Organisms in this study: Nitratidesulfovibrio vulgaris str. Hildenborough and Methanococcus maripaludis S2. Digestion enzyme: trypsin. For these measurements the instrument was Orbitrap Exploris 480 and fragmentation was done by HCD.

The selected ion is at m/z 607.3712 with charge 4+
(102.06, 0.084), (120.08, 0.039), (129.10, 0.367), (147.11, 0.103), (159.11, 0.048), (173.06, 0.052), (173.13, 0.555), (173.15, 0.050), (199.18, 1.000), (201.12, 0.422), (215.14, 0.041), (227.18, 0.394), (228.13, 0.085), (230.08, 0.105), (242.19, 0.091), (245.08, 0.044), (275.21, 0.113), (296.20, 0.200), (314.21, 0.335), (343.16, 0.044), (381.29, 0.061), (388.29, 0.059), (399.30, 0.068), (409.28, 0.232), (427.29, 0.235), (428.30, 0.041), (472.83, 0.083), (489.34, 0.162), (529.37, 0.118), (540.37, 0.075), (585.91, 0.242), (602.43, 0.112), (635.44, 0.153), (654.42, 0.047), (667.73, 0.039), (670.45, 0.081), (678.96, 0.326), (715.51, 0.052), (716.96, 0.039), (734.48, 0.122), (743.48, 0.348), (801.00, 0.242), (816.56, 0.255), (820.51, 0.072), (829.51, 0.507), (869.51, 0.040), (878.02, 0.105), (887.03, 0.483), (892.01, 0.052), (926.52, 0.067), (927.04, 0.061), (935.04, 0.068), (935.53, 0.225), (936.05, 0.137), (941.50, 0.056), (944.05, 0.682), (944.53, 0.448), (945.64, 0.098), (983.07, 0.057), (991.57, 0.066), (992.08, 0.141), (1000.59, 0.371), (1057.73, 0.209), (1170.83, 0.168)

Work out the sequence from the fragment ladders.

Precursor record: m/z 607.3712 | charge 4+ | neutral mass 2425.456 Da.

y ladder (C-terminus first), start = water + proton (19.018):
y1 147.11: +128.09 = K
y2 275.21: +128.10 = K
y3 388.29: +113.08 = L/I
y4 489.34: +101.05 = T
y5 602.43: +113.09 = L/I
y6 715.51: +113.08 = L/I
y7 816.56: +101.05 = T
y9 1057.73: +241.17 = a gap (could be K + L/I, in either order)
y10 1170.83: +113.10 = L/I
Subtracting the last y ion from MH+: 1255.63 = residues left unassigned

b series, read from the N-terminus, starting from a proton (1.007):
b2 227.18: +226.17 = perhaps L/I + L/I
b3 314.21: +87.03 = S
b4 427.29: +113.08 = L/I
b5 540.37: +113.08 = L/I
b6 654.42: +114.05 = N
b(n) 941.50: +287.08 = residues left unassigned

b 941.50 plus y 1170.83 differs from the neutral mass plus two protons by 315.14 = a gap (could be E + W, in either order)

Together the steps give <226.17>SLLN<287.08><315.14>L<241.17>TLLTLKK, with each open stretch written as its mass. L is written for L/I.

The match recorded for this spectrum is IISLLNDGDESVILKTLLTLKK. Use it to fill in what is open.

Gap 226.17 -> II (226.168)
Gap 287.08 -> DGD (287.075)
Gap 315.14 -> ESV (315.143)
Gap 241.17 -> LK (241.179)
The peptide's calculated mass is 2425.441 Da.

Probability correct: 99%
Matched peaks: 102.06 [immonium E], 129.10 [y(1)-H2O], 147.11 [y(1)], 173.06 [internal-DG], 173.13 [internal-IS-CO], 199.18 [a(2)], 201.12 [internal-IS], 215.14 [internal-TL], 227.18 [b(2)], 228.13 [internal-LN], 230.08 [internal-ND], 242.19 [internal-LK], 245.08 [internal-DE], 275.21 [y(2)], 296.20 [b(3)-H2O], 314.21 [b(3)], 343.16 [internal-LND], 388.29 [y(3)], 399.30 [a(4)], 409.28 [b(4)-H2O], 427.29 [b(4)], 472.83 [y(8)++], 489.34 [y(4)], 529.37 [y(9)++], 540.37 [b(5)], 585.91 [y(10)++], 602.43 [y(5)], 635.44 [y(11)++], 654.42 [b(6)], 670.45 [y(12)-NH3++], 678.96 [y(12)++], 715.51 [y(6)], 734.48 [y(13)-H2O++], 743.48 [y(13)++], 801.00 [y(14)++], 816.56 [y(7)], 820.51 [y(15)-H2O++], 829.51 [y(15)++], 878.02 [y(16)-H2O++], 887.03 [y(16)++], 935.04 [y(17)-H2O++], 935.53 [y(17)-NH3++], 941.50 [b(9)], 944.05 [y(17)++], 991.57 [y(18)-H2O++], 992.08 [y(18)-NH3++], 1000.59 [y(18)++], 1057.73 [y(9)], 1170.83 [y(10)]